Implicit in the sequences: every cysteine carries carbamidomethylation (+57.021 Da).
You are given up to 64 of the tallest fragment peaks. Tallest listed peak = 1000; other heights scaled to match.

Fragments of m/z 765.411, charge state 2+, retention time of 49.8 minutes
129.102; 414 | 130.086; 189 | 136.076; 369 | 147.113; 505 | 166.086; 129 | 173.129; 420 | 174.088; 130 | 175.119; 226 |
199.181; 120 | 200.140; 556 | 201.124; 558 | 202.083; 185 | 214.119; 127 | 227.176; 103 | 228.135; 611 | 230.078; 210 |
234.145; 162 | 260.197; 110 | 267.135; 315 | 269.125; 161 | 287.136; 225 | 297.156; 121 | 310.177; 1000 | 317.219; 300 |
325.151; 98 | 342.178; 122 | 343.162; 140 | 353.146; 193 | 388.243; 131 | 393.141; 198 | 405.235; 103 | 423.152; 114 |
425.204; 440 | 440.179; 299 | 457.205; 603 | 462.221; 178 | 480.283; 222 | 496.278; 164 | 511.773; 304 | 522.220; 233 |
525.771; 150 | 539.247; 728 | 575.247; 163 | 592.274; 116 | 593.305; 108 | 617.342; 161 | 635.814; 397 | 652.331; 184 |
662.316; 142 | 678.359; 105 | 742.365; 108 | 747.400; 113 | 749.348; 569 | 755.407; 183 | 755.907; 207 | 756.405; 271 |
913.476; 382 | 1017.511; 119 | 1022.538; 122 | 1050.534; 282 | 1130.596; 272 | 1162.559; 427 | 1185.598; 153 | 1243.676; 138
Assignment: ASQILERDHYGLK (99%)
Theoretical neutral mass: 1528.7998 Da
Intensity explained: 30%
Bond coverage: 8 of 12
Taxon: Fusobacterium nucleatum
Neutral mass: 1528.807 Da
Matched peaks:
129.102,y1-H2O+
130.086,y1-NH3+
136.076,Y immonium
147.113,y1+
260.197,y2+
269.125,b3-H2O+
287.136,b3+
317.219,y3+
480.283,y4+
496.278,b5-NH3+
525.771,b9++
617.342,y5+
635.814,b11++
756.405,precursor-H2O++
913.476,b8+
1017.511,y8+
1022.538,a9+
1050.534,b9+
1130.596,y9+
1243.676,y10+

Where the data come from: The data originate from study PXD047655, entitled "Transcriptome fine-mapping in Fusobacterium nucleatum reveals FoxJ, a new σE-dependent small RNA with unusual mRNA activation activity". Taxonomy: Fusobacterium nucleatum subsp. nucleatum ATCC 23726. Conditions of this sample: strain: ATCC 23726; material: cells; genome: NZ_CP028109.1. Protease used: trypsin. Fragment spectra were generated by HCD and measured on Orbitrap Fusion.